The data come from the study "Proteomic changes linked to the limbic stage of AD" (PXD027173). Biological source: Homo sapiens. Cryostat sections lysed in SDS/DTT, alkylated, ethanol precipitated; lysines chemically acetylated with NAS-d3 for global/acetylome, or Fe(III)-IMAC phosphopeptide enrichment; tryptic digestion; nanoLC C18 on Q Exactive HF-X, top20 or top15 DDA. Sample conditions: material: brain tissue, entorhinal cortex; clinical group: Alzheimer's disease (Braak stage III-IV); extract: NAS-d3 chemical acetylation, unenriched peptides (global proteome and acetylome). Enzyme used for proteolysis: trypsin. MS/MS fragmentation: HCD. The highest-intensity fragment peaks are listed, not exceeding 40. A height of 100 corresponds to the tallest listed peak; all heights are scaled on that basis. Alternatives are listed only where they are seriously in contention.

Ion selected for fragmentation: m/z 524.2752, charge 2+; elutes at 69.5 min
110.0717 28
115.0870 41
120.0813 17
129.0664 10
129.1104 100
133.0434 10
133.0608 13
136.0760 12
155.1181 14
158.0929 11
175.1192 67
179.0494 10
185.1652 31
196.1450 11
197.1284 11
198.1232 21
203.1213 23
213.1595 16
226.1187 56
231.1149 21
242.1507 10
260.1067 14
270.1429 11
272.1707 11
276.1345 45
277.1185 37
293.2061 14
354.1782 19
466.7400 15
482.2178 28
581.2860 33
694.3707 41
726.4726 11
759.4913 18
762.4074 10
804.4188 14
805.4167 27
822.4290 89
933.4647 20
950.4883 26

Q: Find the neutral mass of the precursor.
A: With 1.00728 as the proton mass, (m/z − 1.00728) × 2 = 1046.536 Da.

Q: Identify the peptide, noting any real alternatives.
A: PQQLVC[Carbamidomethyl]FR
Certainty: almost certain, 99%

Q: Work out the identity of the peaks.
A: 120.08: imm. F; 133.04: imm. C(cam); 158.09: y1-NH3; 175.12: y1; 185.17: int(LV-CO); 198.12: a2; 213.16: int(LV); 226.12: b2; 242.15: int(QL); 260.11: int(VC[Carbamidomethyl]); 354.18: b3; 482.22: y3; 581.29: y4; 694.37: y5; 822.43: y6; 933.46: y7-NH3; 950.49: y7

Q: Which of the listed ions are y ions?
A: y1, y3, y4, y5, y6 and y7.

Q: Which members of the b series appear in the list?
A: b2 and b3.

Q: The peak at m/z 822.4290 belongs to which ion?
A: Ion: y6. m/z: 822.4290. Corresponds to the last 6 residues (QLVCFR), charge 1+.

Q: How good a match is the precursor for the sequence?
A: Using the theoretical m/z of 524.2738, one obtains an error of +2.6 ppm.